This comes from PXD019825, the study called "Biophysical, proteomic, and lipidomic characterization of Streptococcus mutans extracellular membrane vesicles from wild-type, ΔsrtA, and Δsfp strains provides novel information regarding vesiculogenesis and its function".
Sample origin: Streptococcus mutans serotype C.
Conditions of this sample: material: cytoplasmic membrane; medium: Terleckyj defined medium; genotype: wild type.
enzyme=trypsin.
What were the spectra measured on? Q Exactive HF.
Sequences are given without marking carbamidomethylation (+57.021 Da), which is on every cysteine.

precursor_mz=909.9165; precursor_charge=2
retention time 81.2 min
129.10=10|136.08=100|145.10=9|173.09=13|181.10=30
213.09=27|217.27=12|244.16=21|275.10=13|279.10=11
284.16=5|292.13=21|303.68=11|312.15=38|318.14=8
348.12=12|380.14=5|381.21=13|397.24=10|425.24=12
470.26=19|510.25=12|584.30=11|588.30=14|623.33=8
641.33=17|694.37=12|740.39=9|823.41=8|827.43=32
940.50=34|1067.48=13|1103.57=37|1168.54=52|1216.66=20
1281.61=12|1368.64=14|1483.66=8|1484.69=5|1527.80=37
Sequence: ATYDSITDEEALESFK (near certain, 99%)
Modifications: none | Formula: C79H119N17O32 | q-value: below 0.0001 | From protein: Tryptophan synthase beta chain (trpB, Q8DVF3) | Protein's organism: Streptococcus mutans | Precursor neutral mass: 1817.818 Da | Order not fixed by the main ion series: A1-T2, D8-E9, S14-K16
Explained peaks:
129.10=10 = y1-H2O|136.08=100 = immonium Y|145.10=9 = a2|173.09=13 = b2|181.10=30 = n/a
213.09=27 = n/a|217.27=12 = n/a|244.16=21 = n/a|275.10=13 = n/a|279.10=11 = n/a
284.16=5 = n/a|292.13=21 = n/a|303.68=11 = n/a|312.15=38 = n/a|318.14=8 = b3-H2O
348.12=12 = n/a|380.14=5 = TYD internal|381.21=13 = y3|397.24=10 = n/a|425.24=12 = n/a
470.26=19 = n/a|510.25=12 = y4|584.30=11 = n/a|588.30=14 = n/a|623.33=8 = y5
641.33=17 = n/a|694.37=12 = y6|740.39=9 = n/a|823.41=8 = y7|827.43=32 = n/a
940.50=34 = n/a|1067.48=13 = y9|1103.57=37 = n/a|1168.54=52 = y10|1216.66=20 = n/a
1281.61=12 = y11|1368.64=14 = y12|1483.66=8 = y13|1484.69=5 = n/a|1527.80=37 = n/a
Probably mixed in: YQPDVLYLSVGNPEPK, 2+, precursor 909.97. Ions: 244.16 y2, 292.13 b2, 470.26 y4, 584.30 y5, 940.50 y9, 1103.57 y10, 1216.66 y11, 1527.80 y14